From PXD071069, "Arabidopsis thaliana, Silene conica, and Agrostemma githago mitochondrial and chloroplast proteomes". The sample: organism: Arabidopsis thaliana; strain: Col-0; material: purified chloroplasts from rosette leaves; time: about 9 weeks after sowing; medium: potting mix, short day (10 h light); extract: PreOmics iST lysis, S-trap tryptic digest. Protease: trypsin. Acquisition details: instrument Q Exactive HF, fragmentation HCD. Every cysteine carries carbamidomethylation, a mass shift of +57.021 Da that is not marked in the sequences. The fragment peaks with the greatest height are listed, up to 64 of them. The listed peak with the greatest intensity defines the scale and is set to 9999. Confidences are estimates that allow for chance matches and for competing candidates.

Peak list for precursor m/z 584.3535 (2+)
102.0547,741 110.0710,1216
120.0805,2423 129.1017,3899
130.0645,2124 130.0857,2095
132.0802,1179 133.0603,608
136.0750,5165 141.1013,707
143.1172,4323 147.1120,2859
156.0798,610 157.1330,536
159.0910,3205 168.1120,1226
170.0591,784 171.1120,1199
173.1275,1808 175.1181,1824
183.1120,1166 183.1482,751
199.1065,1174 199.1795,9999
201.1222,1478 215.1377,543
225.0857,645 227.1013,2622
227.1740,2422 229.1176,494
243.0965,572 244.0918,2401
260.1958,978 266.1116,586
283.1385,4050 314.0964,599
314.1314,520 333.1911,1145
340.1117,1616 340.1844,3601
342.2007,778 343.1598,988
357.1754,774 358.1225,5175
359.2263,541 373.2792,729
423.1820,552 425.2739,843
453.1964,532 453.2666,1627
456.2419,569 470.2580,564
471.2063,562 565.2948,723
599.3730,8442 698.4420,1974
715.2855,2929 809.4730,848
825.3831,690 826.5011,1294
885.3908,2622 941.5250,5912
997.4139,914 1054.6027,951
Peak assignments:
* 102.05 = Imm-E
* 129.10 = y1-H2O+
* 130.09 = y1-NH3+
* 147.11 = y1+
* 199.18 = a2+
* 227.17 = b2+
* 260.20 = y2+
* 340.18 = internal PEL
* 342.20 = b3+
* 343.16 = internal DQV
* 357.18 = internal LDQ
* 373.28 = y3+
* 453.27 = internal PELI
* 456.24 = internal LDQV
* 470.26 = b4+
* 599.37 = y5+
* 698.44 = y6+
* 809.47 = y7-NH3+
* 826.50 = y7+
* 941.53 = y8+
* 1054.60 = y9+
Top candidate: LLDQVPELIK (very high)
Theoretical neutral mass: 1166.6911 Da
Precursor error: +1.2 ppm
Share of listed intensity explained: 44%
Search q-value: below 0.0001
Measured neutral mass: 1166.692 Da
Order taken from the database: P6-E7